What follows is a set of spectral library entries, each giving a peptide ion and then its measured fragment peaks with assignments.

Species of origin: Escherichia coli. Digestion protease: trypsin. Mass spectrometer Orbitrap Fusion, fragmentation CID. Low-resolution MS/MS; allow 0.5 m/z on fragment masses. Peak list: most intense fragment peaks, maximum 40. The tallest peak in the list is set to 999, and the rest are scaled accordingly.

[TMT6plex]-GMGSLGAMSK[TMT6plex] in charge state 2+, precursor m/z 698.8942
* [230.16,62]
* [376.25,68] [y1]
* [410.38,49]
* [463.31,88] [y2]
* [536.24,61]
* [556.22,54]
* [562.14,106] [b4]
* [594.30,77] [y3]
* [619.94,75]
* [627.78,45]
* [632.27,78]
* [646.35,55]
* [647.39,49]
* [651.29,112]
* [652.35,67]
* [665.33,53] [y4]
* [669.35,250]
* [675.39,153] [b5]
* [689.93,305] [parent-18(2+)]
* [722.32,168] [y5]
* [728.35,509]
* [729.52,48]
* [732.35,59] [b6]
* [803.34,115] [b7]
* [835.46,75] [y6]
* [841.42,180]
* [922.40,48] [y7]
* [934.42,84] [b8]
* [952.51,47]
* [953.53,47]
* [969.46,176]
* [979.53,125] [y8]
* [1021.52,49] [b9]
* [1039.51,64]
* [1040.55,132]
* [1110.54,60] [y9]
* [1122.54,48]
* [1167.70,79]
* [1220.66,47]
* [1238.71,999]
How sure: secure, 99%

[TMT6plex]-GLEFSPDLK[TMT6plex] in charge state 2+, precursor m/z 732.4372
* [376.30,137] [y1]
* [400.30,91] [b2]
* [443.64,77]
* [489.29,662] [y2]
* [490.01,148]
* [520.29,109]
* [529.26,288] [b3]
* [545.17,81]
* [546.30,95]
* [571.69,137]
* [601.29,143]
* [639.20,165]
* [657.85,245]
* [666.88,143]
* [676.37,208] [b4]
* [682.52,999]
* [701.45,363] [y4]
* [705.51,77]
* [710.34,136]
* [711.22,134]
* [714.35,169]
* [716.42,273]
* [717.41,190]
* [723.43,407] [parent-18(2+)]
* [763.39,258] [b5]
* [788.38,164] [y5]
* [901.38,142]
* [918.56,95] [y6-17]
* [919.51,122]
* [935.45,239] [y6]
* [958.42,253]
* [975.45,987] [b7]
* [976.55,98] [b7+i]
* [1024.02,96]
* [1064.62,92] [y7]
* [1088.44,107] [b8]
* [1168.37,91]
* [1234.65,85]
* [1305.66,741]
* [1306.57,120]
How sure: secure, 99%